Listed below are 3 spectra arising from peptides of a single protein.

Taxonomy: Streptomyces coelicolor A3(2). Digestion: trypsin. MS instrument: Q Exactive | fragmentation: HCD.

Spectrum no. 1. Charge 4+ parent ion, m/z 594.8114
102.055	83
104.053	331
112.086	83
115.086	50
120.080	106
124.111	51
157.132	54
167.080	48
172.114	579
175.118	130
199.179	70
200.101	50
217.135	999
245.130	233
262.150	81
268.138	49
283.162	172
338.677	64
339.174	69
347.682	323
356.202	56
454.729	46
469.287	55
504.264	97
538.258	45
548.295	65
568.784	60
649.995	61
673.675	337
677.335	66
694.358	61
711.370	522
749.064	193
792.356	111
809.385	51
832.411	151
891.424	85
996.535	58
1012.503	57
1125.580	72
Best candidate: MLIAQRPSLTEEVVDEFRSR
Certainty: 99%
Explained peaks:
102.055: immonium E
104.053: immonium M
112.086: immonium R-NH3
120.080: immonium F
175.118: y1
200.101: internal-AQ
217.135: a2
245.130: b2
262.150: y2
283.162: y4++
338.677: y5-H2O++
347.682: y5++
356.202: internal-AQR
454.729: y7++
469.287: internal-IAQR
504.264: y8++
548.295: y4-NH3
568.784: y9++
649.995: y16+++
673.675: y17+++
677.335: y5-NH3
694.358: y5
711.370: y18+++
749.064: y19+++
792.356: y6-NH3
809.385: y6
832.411: y14++
891.424: y7-NH3

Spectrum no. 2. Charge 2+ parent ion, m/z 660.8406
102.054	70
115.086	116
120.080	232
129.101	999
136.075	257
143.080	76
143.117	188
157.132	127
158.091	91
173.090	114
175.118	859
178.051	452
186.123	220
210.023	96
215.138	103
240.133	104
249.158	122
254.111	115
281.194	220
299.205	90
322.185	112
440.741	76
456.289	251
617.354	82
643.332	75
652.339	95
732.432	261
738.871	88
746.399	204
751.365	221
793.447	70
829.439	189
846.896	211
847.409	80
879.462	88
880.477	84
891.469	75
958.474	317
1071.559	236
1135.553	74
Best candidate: GKLEM[Oxidation]ELTVER
Certainty: 99%
Explained peaks:
102.054: immonium E
158.091: y1-NH3
175.118: y1
186.123: b2
281.194: b3-H2O
299.205: b3
617.354: y5
746.399: y6
829.439: y7-CH4SO
958.474: y8-CH4SO
1071.559: y9-CH4SO
1135.553: y9

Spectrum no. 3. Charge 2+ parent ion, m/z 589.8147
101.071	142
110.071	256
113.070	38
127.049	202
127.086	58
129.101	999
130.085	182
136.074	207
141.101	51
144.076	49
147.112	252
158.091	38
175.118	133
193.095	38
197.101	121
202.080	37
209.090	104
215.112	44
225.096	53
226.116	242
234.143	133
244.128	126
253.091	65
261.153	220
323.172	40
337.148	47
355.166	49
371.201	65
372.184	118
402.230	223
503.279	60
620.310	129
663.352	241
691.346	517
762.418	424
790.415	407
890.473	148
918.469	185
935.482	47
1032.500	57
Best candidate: GRGYVSAVQNK
Certainty: 99%
Explained peaks:
101.071: immonium Q
129.101: y1-H2O
130.085: y1-NH3
136.074: immonium Y
147.112: y1
197.101: b2-NH3
244.128: y2-NH3
261.153: y2
371.201: y3-H2O
372.184: y3-NH3
620.310: b6
663.352: a7
691.346: b7
762.418: a8
790.415: b8
890.473: y8-H2O
918.469: b9

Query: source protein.
DNA-directed RNA polymerase subunit alpha (rpoA, P60312).

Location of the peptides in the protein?
MLIAQRPSLTEEVVDEFRSR (1-20), GKLEMELTVER (132-142), GRGYVSAVQNK (143-153).

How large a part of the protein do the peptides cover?
Out of 340 residues, 42; that is 12%.